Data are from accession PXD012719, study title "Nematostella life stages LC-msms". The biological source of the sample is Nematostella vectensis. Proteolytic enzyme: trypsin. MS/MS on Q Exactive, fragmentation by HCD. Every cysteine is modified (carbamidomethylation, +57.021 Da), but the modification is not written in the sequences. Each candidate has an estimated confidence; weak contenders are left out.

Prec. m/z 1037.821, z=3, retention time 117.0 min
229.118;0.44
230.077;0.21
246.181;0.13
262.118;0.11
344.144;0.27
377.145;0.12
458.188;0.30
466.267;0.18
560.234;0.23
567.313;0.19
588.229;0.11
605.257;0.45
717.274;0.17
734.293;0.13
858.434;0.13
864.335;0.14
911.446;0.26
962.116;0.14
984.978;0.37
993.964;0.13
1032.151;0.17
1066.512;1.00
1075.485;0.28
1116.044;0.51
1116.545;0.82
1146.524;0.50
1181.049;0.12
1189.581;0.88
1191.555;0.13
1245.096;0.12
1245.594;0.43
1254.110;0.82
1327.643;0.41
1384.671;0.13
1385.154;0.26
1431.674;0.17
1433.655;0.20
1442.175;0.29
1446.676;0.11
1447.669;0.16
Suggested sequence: DIDNFEFVYFRPHWVAGCYQTGYVK
Probability correct: 99%
Modifications: only the fixed ones; Molecular formula: C147H199N35O39S; Intensity explained: 90%; Bond coverage: 18 of 24; Protein: 3-keto-disaccharide hydrolase domain-containing protein (NEMVEDRAFT_v1g246689, A7SQ30); Position in protein: 461-485; Protein's organism: Nematostella vectensis; Observed mass: 3110.441 Da; Order not shown by the fragments: D1-I2, P12-H13, G17-C18, Y19-Q20, G22-Y23, V24-K25
Assignments: 229.118 [b2]; 230.077 [internal-DN]; 246.181 [y2]; 262.118 [internal-NF]; 344.144 [b3]; 377.145 [internal-DNF]; 458.188 [b4]; 466.267 [y4]; 567.313 [y5]; 588.229 [b5-17]; 605.257 [b5]; 717.274 [b6-17]; 734.293 [b6]; 858.434 [y7]; 864.335 [b7-17]; 911.446 [y15^2]; 984.978 [y16^2]; 1032.151 [parent-17^3]; 1066.512 [y17^2]; 1075.485 [y9]; 1116.044 [y18^2]; 1116.545 [y18^2 13C]; 1146.524 [y10]; 1189.581 [y19^2]; 1245.096 [y20-18^2]; 1245.594 [y11]; 1254.110 [y20^2]; 1327.643 [y21^2]; 1384.671 [y22^2]; 1431.674 [y12]; 1442.175 [y23^2]; 1446.676 [b11]; 1447.669 [b11 13C]